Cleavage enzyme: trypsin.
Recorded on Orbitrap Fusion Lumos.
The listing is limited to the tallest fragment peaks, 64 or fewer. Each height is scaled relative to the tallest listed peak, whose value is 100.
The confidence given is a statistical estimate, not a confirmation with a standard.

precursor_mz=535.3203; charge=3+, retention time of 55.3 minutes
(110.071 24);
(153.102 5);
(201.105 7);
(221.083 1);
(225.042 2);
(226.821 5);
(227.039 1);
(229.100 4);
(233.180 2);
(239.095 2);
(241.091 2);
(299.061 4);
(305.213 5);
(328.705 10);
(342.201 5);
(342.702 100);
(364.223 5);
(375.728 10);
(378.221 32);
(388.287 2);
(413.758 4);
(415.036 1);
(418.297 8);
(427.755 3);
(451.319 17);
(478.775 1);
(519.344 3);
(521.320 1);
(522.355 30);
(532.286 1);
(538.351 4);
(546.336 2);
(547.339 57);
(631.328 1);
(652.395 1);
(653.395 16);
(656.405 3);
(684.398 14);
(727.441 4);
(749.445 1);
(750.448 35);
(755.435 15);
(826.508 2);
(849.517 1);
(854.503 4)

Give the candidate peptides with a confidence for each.
[TMTpro]-LEHAVPMAK[TMTpro] (prob. 99%)

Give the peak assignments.
mz,ion
342.702,b3++
547.339,b2+
750.448,y4+
378.221,b4++
522.355,y2+
110.071,Imm-H
451.319,y1+
653.395,y3+
755.435,b4+
684.398,b3+
375.728,y4++
418.297,b1+
201.105,internal PM-CO
305.213,whole tag
854.503,b5+
229.100,internal PM
727.441,a4+
656.405,a3+
427.755,b5++
519.344,a2+
826.508,a5+
849.517,y5+

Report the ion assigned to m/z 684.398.
The signal at m/z 684.398 corresponds to b3+, namely the first 3 residues (LEH), charge 1+.

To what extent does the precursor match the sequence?
The calculated m/z equals 535.3210; accordingly, the error equals -1.4 ppm.

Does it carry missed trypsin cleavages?
It has none.

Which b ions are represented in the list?
b1, b2, b3, b4 and b5.